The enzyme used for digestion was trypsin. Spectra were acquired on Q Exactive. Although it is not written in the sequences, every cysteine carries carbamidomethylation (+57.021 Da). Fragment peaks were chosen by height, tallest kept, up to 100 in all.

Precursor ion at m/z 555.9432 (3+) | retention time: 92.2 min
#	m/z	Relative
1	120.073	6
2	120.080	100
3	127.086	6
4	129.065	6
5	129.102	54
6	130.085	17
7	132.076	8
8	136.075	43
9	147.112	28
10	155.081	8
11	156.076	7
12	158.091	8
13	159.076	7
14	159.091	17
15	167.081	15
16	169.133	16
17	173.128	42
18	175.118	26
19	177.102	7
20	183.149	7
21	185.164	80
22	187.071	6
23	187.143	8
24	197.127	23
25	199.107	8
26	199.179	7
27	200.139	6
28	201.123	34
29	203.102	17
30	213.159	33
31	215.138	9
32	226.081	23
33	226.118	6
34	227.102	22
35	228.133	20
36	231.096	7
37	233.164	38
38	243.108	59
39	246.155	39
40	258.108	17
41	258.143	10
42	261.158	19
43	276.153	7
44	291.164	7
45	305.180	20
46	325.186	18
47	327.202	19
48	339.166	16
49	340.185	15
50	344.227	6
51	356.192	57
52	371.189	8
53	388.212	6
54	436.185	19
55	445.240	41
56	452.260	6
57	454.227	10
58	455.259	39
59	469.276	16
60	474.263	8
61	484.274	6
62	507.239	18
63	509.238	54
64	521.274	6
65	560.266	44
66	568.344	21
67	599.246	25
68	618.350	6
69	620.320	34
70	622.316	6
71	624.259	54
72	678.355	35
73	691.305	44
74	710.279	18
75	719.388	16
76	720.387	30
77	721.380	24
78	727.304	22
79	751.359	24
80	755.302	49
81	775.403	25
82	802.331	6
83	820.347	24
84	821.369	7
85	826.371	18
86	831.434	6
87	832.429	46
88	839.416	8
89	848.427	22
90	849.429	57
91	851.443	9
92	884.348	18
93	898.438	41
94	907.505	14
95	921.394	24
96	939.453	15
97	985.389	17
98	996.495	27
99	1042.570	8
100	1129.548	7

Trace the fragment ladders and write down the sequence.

Precursor record: m/z 555.9432 | charge 3+ | neutral mass 1664.808 Da.

Reading the y ions from the C-terminus, with water plus a proton (19.018) as the start:
y1 147.112: +128.094 = K
y3 305.180: +158.068 = maybe A + S, or G + T; order not shown
y5 509.238: +204.058 = maybe G + M(+15.99); order not shown
y6 624.259: +115.021 = D
y7 755.302: +131.043 = M
y8 884.348: +129.046 = E
y9 985.389: +101.041 = T
Taking the last y ion from MH+ leaves 680.43 = residues not identified by this step

Reading the b ions from the N-terminus, with a proton (1.007) as the start:
b2 213.159: +212.152 = maybe L/I + V; order not shown
b3 327.202: +114.043 = N
b4 455.259: +128.057 = Q
b5 568.344: +113.085 = L/I
b? 1042.570: +474.226 = residues not identified by this step

Given the precursor mass, the b ion at 568.344 and the y ion at 985.389 break bonds that are 113.09 apart: L/I

Reading, N- to C-terminus: <212.152>NQLLTEMD<204.058><158.068>K (unresolved stretches are given as masses). Read L as L or I.

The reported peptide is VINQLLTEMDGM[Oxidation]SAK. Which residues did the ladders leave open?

VI accounts for the 212.152 gap (calc. 212.152).
GM[Oxidation] accounts for the 204.058 gap (calc. 204.057).
SA accounts for the 158.068 gap (calc. 158.069).
The whole peptide comes to 1664.811 Da, against 1664.808 measured.

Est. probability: 0.99
Fragment annotation:
ion	m/z
y1-H2O	129.102
y1-NH3	130.085
y1	147.112
a2	185.164
y2-H2O	200.139
y2-NH3	201.123
b2	213.159
y3	305.180
b3	327.202
internal-INQ	356.192
y5-CH4SO	445.240
b4	455.259
internal-INQL	469.276
y5	509.238
y6-CH4SO	560.266
b5	568.344
y6	624.259
y7-CH4SO	691.305
y7	755.302
y8-CH4SO	820.347
y8	884.348
y9-CH4SO	921.394
y9	985.389
b9	1042.570
Another precursor seems to contribute: VIFMLTDGSK, charge 2, m/z 555.80; its peaks: y3 291.164, y5 507.239, y6 620.320, y7 751.359